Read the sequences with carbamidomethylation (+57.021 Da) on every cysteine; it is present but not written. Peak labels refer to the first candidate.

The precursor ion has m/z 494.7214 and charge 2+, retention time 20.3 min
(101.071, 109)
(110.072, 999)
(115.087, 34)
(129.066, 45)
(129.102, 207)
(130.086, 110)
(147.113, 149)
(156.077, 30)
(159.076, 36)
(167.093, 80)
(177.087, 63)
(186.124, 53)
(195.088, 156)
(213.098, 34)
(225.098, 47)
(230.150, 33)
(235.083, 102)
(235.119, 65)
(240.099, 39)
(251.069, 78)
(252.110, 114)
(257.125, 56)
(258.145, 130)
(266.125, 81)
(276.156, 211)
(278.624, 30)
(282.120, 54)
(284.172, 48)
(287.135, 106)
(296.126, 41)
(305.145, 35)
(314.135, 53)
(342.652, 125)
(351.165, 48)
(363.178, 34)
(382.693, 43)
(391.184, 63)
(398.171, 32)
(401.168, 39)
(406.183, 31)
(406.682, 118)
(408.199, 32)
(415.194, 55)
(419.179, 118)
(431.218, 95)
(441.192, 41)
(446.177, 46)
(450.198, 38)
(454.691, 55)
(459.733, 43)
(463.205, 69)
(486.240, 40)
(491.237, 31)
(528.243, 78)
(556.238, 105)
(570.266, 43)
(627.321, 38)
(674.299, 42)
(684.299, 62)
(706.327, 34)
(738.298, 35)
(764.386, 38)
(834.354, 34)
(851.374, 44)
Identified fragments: y2+ +SA = 177.087 | y3+ +Q = 305.145 | y5+ +HQ = 570.266 | y8+ +GSH = 851.374 | b2+ +HG = 195.088 | b3+ +S = 282.120 | b4+ +H = 419.179 | b5+ +H = 556.238 | b5++ = 278.624 | b6+ +Q = 684.299 | b6++ = 342.652 | b7++ +Q = 406.682 | b8++ +S = 450.198 | y2-H2O+ = 159.076 | y3-H2O+ = 287.135 | y4-H2O+ = 415.194 | y8-NH3+ = 834.354 | b4-H2O+ = 401.168 | b7-NH3++ = 398.171 | b8-H2O++ = 441.192 | a2+ = 167.093 | a4+ = 391.184 | a5+ = 528.243 | int. SH = 225.098 | int. QQ = 257.125 | int. HQ = 266.125 | imm Q = 101.071 | imm H = 110.072
ID: HGSHHQQSA
Assignment confidence: 99%
Precursor error: +1.2 ppm
Bonds covered: 8 of 8
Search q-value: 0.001
Protein match: Filaggrin (FLG, P20930)
Peptide ends: one end was not made by the enzyme

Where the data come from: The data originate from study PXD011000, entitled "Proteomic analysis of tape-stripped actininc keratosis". Organism(s): Homo sapiens. Recorded for this sample: material: skin stratum corneum (tape strip); clinical group: normal skin. enzyme=trypsin. Spectra were acquired by HCD fragmentation; the instrument was Q Exactive.